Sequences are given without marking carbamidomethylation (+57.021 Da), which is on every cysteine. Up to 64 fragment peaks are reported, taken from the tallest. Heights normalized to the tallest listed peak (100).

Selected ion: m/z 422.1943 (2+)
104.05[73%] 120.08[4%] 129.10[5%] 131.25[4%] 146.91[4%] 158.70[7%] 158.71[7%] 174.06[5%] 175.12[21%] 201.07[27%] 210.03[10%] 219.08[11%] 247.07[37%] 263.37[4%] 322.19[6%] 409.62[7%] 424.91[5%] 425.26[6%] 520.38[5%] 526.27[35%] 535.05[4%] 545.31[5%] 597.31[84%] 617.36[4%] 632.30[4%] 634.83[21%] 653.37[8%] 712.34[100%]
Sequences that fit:
1) MDAGFFR [0.99]
Monoisotopic mass: 842.3745 Da
Share of listed intensity explained: 72%
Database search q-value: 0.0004
Peak identities: y1+ = 175.12, y2+ = 322.19, y4+ = 526.27, y5+ = 597.31, y6+ = 712.34, b2+ = 247.07, a2+ = 219.08, imm M = 104.05, imm F = 120.08

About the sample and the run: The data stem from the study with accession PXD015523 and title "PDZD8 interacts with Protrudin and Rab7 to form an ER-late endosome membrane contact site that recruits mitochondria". Species sampled: Homo sapiens. The protease here was trypsin. Spectra from Q Exactive Plus. Charge deconvolution was applied to those fragments whose charge was readable.